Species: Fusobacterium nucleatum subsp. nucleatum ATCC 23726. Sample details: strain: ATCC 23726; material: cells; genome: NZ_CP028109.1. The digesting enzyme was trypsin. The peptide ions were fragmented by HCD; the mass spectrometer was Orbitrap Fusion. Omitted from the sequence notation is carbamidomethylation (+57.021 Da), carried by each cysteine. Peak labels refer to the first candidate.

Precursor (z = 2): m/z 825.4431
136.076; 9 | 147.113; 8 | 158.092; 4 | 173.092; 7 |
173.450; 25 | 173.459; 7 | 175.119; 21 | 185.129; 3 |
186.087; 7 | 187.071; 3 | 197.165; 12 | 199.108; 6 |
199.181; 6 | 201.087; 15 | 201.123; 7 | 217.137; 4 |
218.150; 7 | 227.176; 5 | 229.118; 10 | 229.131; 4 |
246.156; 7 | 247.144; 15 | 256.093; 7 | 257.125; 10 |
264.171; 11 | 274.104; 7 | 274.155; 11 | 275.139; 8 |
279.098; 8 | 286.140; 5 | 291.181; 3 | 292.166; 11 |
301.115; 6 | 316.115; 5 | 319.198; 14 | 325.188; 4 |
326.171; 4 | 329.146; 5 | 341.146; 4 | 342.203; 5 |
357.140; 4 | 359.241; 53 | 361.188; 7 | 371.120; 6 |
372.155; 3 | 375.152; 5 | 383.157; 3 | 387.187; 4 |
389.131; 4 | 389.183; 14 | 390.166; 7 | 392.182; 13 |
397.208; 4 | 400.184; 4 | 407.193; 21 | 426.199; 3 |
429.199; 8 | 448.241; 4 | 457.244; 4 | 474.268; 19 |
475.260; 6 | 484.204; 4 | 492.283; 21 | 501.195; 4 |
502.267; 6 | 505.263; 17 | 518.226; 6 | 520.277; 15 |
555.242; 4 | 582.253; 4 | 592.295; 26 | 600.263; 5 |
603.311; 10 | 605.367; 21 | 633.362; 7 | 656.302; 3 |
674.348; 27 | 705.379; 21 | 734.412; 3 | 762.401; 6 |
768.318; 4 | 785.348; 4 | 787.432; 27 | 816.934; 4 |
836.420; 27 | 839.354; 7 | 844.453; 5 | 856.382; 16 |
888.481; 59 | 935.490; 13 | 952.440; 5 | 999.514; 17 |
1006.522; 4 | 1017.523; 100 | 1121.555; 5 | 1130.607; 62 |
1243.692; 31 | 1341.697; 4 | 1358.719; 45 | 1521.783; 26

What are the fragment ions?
[(175.119, "y1 +R"), (246.156, "y2 +A"), (359.241, "y3 +I"), (474.268, "y4 +D"), (603.311, "y5 +E"), (674.348, "y6 +A"), (787.432, "y7 +L"), (888.481, "y8 +T"), (1017.523, "y9 +E"), (1130.607, "y10 +I"), (1243.692, "y11 +L"), (1358.719, "y12 +D"), (1521.783, "y13 +Y"), (292.166, "b2 +KY"), (407.193, "b3 +D"), (520.277, "b4 +L"), (633.362, "b5 +I"), (762.401, "b6 +E"), (158.092, "y1-NH3"), (229.131, "y2-NH3"), (457.244, "y4-NH3"), (999.514, "y9-H2O"), (1341.697, "y12-NH3"), (274.155, "b2-H2O"), (275.139, "b2-NH3"), (389.183, "b3-H2O"), (390.166, "b3-NH3"), (502.267, "b4-H2O"), (264.171, "a2"), (492.283, "a4"), (605.367, "a5"), (734.412, "a6"), (816.934, "precursor-NH3(2+)"), (173.092, "AE-CO internal"), (185.129, "LA internal"), (199.181, "LI-CO internal"), (201.087, "AE internal"), (201.123, "DL-CO internal"), (227.176, "LI internal"), (229.118, "DL internal"), (279.098, "YD internal"), (316.115, "AED internal"), (342.203, "DLI internal"), (392.182, "YDL internal"), (429.199, "LAED internal"), (136.076, "imm Y")]

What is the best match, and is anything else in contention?
KYDLIETLAEDIAR
Probability: 0.99